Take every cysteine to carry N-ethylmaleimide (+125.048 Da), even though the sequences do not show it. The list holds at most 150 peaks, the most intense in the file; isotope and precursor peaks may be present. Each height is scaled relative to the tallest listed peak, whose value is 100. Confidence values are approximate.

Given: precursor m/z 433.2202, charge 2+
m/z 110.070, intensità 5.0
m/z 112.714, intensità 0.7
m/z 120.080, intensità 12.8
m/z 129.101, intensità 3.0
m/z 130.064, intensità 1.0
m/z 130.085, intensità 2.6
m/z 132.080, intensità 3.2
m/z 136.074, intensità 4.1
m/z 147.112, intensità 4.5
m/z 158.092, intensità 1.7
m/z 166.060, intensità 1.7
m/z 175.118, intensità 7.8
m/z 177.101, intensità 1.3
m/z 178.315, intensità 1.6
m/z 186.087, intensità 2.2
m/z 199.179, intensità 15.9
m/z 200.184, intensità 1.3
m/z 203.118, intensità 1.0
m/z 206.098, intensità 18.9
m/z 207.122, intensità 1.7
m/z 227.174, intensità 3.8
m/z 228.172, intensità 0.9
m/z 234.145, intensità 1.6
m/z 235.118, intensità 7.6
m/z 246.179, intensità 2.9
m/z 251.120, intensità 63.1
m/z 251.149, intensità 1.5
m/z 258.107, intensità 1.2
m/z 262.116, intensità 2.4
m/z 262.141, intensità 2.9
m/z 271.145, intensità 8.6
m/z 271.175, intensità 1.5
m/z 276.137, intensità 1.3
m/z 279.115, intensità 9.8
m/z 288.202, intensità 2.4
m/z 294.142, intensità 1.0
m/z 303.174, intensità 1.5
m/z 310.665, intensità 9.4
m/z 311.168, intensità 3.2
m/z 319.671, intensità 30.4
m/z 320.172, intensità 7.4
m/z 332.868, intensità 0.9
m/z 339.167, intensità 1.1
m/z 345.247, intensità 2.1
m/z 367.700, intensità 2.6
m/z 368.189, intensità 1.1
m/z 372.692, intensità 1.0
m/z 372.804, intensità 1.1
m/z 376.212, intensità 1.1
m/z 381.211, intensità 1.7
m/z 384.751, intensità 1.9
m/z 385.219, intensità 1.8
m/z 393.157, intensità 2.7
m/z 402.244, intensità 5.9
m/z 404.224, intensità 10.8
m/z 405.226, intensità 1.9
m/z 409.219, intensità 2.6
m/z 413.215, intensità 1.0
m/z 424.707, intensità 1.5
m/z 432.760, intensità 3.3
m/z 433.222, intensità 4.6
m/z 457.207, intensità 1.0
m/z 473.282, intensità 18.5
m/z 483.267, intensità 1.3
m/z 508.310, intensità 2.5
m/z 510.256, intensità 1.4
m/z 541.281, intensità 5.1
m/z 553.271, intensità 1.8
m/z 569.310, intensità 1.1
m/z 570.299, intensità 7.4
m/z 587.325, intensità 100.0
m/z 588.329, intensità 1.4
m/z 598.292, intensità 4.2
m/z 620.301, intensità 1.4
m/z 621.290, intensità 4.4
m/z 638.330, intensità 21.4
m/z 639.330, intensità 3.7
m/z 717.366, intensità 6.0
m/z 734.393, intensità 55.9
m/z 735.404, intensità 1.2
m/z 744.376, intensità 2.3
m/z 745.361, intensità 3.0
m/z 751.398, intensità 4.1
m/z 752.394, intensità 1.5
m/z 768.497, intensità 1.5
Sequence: MFNANLR (very high)
Mods: none
Explained intensity: 56%
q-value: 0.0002
Specificity: one end was not made by the enzyme
Stretches of unproven order: none
Ions assigned: y1 at 175.118; y2 at 288.202; y3 at 402.244; y4 at 473.282; y5 at 587.325; y6 at 734.393; y6^2 at 367.700; b2 at 279.115; b3 at 393.157; y1-NH3 at 158.092; y2-NH3 at 271.175; y3-NH3 at 385.219; y5-NH3 at 570.299; y6-NH3 at 717.366; a2 at 251.120; p-NH3^2 at 424.707; p^2 at 433.222; int NA at 186.087; int FN at 262.116; int NANL at 413.215; Imm-F at 120.080; y5 isotope at 588.329

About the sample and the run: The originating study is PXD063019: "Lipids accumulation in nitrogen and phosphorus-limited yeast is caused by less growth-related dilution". The study covers Yarrowia lipolytica and Rhodotorula toruloides. Recorded for this sample: strain: IFO0880; material: cells; method: label-free data-dependent acquisition, Orbitrap Fusion Lumos. enzyme=trypsin. The peptide ions were fragmented by HCD.